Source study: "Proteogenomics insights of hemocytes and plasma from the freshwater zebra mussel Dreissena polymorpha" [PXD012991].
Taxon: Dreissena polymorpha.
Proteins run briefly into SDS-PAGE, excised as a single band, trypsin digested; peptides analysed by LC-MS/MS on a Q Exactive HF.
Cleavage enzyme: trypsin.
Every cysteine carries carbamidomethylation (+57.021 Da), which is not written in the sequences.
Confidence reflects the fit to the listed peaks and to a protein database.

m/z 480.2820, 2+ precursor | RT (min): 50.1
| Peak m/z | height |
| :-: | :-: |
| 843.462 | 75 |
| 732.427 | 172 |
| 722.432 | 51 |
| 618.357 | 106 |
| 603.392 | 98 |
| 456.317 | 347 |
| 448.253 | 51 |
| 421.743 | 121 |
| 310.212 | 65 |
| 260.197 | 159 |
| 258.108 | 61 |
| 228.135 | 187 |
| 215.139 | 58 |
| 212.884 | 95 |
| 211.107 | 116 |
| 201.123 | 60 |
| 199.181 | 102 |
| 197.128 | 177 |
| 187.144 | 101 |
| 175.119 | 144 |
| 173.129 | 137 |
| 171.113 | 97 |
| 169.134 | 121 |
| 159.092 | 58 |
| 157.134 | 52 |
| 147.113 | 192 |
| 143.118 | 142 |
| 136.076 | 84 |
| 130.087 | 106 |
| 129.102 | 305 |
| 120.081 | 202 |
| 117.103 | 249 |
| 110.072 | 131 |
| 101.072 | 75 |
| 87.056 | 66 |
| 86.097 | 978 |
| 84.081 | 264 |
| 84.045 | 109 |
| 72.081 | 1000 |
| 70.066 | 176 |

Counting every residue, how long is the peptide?
Residues: 8.

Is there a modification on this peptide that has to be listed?
The answer is no.

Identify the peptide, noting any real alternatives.
- VQEFPVIK | 99%

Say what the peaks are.
70.066 [Imm-P], 72.081 [Imm-V], 84.045 [Imm-E-H2O], 84.081 [Imm-K-NH3], 86.097 [Imm-L/I], 101.072 [Imm-Q], 120.081 [Imm-F], 129.102 [y1-H2O], 130.087 [y1-NH3], 147.113 [y1], 169.134 [internal PV-CO], 197.128 [internal PV], 211.107 [b2-NH3], 228.135 [b2], 258.108 [internal QE], 260.197 [y2], 310.212 [internal PVI], 421.743 [y7-H2O++], 456.317 [y4], 603.392 [y5], 732.427 [y6], 843.462 [y7-NH3]

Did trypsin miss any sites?
Missed cleavages: none.

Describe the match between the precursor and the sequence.
Calculation gives m/z 480.2817, hence an error of +0.7 ppm.

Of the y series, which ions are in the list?
y1, y2, y4, y5 and y6.

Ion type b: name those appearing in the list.
b2.